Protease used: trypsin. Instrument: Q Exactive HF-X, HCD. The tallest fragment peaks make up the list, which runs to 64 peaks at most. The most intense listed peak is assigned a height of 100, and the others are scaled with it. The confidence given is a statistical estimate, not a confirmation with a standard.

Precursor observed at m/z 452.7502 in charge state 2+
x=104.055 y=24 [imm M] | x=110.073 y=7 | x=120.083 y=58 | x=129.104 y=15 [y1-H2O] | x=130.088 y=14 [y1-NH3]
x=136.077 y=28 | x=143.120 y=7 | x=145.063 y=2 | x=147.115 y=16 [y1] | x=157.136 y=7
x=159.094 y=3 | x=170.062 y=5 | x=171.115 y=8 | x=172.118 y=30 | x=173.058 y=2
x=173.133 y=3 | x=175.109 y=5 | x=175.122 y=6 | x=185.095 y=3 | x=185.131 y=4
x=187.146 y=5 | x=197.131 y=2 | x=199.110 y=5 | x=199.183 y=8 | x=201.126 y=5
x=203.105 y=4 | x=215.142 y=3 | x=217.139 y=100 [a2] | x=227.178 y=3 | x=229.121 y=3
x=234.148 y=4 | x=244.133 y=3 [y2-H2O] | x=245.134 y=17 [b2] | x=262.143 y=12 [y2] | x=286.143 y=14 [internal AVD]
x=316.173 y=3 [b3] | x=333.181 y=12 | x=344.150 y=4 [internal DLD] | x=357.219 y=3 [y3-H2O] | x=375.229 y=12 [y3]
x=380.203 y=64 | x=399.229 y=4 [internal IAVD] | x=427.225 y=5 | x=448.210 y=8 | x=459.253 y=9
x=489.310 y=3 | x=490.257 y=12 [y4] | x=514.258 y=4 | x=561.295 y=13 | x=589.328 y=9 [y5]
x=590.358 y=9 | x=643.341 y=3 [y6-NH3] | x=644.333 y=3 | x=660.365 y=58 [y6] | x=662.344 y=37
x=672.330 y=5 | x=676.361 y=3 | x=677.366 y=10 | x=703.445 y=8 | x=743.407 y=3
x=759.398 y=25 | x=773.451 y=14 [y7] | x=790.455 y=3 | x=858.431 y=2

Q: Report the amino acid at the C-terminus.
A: It is lysine (K).

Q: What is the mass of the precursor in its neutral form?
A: 903.486 Da, the result of (m/z minus 1.00728) times 2.

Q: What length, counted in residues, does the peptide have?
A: 8 residues.

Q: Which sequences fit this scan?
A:
  MIAVDLDK (prob. 0.99)

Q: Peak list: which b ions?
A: b2 and b3.

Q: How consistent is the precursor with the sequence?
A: The calculated m/z equals 452.7441; accordingly, the error equals +13.6 ppm.

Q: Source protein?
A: Chromosome partition protein Smc (smc, A0AB35FXT8, Leuconostoc gelidum), residues 1171 to 1178; number of other genes with the same peptide: 1.

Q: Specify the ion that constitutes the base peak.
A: The identity of the m/z 217.139 peak is a2: the first 2 residues (MI), charge 1+, minus CO.